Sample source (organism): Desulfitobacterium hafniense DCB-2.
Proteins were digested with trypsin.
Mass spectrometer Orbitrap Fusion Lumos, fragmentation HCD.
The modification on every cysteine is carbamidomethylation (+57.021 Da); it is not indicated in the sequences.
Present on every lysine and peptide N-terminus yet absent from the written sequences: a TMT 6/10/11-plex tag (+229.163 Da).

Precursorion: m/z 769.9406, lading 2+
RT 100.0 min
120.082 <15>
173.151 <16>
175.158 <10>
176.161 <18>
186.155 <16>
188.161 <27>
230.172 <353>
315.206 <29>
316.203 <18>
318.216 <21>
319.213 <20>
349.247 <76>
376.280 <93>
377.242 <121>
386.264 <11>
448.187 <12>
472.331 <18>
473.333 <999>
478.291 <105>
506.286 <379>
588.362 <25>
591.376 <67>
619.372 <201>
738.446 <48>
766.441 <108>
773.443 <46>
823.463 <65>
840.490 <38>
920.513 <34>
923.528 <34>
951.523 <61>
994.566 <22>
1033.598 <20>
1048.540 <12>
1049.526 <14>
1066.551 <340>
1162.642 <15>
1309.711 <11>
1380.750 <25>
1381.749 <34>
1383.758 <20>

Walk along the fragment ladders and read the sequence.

The uncharged mass of the precursor at m/z 769.9406 (2+) is 1537.867 Da.

y fragments, read from the C-terminus, starting with one water and one proton (19.018):
y1 376.280: +357.262 = K(+229.16)
y2 473.333: +97.053 = P
y3 588.362: +115.029 = D
y5 773.443: +185.081 = possibly A + N, or G + Q
y6 920.513: +147.070 = F
y7 1033.598: +113.085 = L/I
y8 1162.642: +129.044 = E
From: last y ion; to: whole peptide (MH+); difference: 376.23 = F with the terminal +229.16

The b-ion series, read from the N-terminus, with a start of 1.007 (one proton):
b1 377.242: +376.235 = F with the terminal +229.16
b2 506.286: +129.044 = E
b3 619.372: +113.086 = L/I
b4 766.441: +147.069 = F
b5 823.463: +57.022 = G
b6 951.523: +128.060 = Q
b7 1066.551: +115.028 = D
What is left from the last b ion to MH+ less water: 454.31 = possibly K(+229.16) + P

Match = FELFGQDPK, mass (calc.) = 1537.855 Da. These steps cannot tell L from I.

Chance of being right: 0.99
Identified fragments: {"y2": 473.333, "b2": 506.286, "tag ion": 230.172, "b7": 1066.551, "b3": 619.372, "b1": 377.242, "b4": 766.441, "a2": 478.291, "y1": 376.280, "a1": 349.247, "a3": 591.376, "b5": 823.463, "b6": 951.523, "a4": 738.446, "y5": 773.443, "a6": 923.528, "y6": 920.513, "y3": 588.362, "y7": 1033.598, "y8": 1162.642, "imm F": 120.082, "b7-NH3": 1049.526, "int FGQD": 448.187, "b7-H2O": 1048.540}